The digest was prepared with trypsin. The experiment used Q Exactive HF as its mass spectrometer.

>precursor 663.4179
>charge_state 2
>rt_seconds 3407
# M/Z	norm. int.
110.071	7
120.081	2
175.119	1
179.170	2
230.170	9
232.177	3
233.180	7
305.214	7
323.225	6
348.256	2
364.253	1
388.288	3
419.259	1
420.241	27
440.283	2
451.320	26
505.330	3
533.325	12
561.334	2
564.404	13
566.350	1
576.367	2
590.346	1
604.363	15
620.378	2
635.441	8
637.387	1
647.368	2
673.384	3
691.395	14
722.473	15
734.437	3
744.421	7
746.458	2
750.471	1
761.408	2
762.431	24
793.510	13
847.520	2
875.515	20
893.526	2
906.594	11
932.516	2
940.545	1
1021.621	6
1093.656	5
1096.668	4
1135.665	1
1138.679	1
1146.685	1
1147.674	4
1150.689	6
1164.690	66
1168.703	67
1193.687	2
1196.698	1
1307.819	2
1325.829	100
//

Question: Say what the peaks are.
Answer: 305.214: intact tag; 420.241: b1; 451.320: y1; 505.330: a2; 533.325: b2; 564.404: y2; 576.367: a3; 604.363: b3; 635.441: y3; 673.384: b4-18; 691.395: b4; 722.473: y4; 734.437: a5; 744.421: b5-18; 762.431: b5; 793.510: y5; 847.520: a6; 875.515: b6; 906.594: y6; 1325.829: precursor

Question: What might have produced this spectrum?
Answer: (+304.21)-DIASAIK(+304.21) [99%]

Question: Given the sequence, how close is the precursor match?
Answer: Error +0.1 ppm vs. calculated m/z 663.4178.

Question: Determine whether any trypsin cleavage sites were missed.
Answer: There are none.